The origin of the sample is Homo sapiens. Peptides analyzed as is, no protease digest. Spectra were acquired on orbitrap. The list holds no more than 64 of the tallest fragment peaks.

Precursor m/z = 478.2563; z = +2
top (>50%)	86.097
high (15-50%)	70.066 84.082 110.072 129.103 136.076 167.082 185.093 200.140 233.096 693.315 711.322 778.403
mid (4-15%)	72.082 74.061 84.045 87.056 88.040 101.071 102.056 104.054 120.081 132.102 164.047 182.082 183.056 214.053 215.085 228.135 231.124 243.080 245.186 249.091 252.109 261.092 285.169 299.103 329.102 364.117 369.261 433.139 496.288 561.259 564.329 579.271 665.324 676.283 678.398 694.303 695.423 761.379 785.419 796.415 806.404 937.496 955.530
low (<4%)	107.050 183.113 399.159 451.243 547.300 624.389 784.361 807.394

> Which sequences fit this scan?
1. EMAKHNLL [almost certain, 99%]

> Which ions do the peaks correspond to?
{"y1": 132.102, "y2": 245.186, "y4": 496.288, "y5": 624.389, "y6": 695.423, "b2": 261.092, "b6": 711.322, "y6-NH3": 678.398, "b2-H2O": 243.080, "b5-H2O": 579.271, "b6-H2O": 693.315, "b6-NH3": 694.303, "b7-H2O": 806.404, "b7-NH3": 807.394, "a1": 102.056, "a2": 233.096, "internal AKHN": 451.243, "imm E-H2O": 84.045, "imm K-NH3": 84.082, "imm L/I": 86.097, "imm N": 87.056, "imm M": 104.054, "imm H": 110.072}

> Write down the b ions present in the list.
b2 and b6.

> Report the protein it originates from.
Endoribonuclease LACTB2 (LACTB2, Q53H82), residues 255 to 262.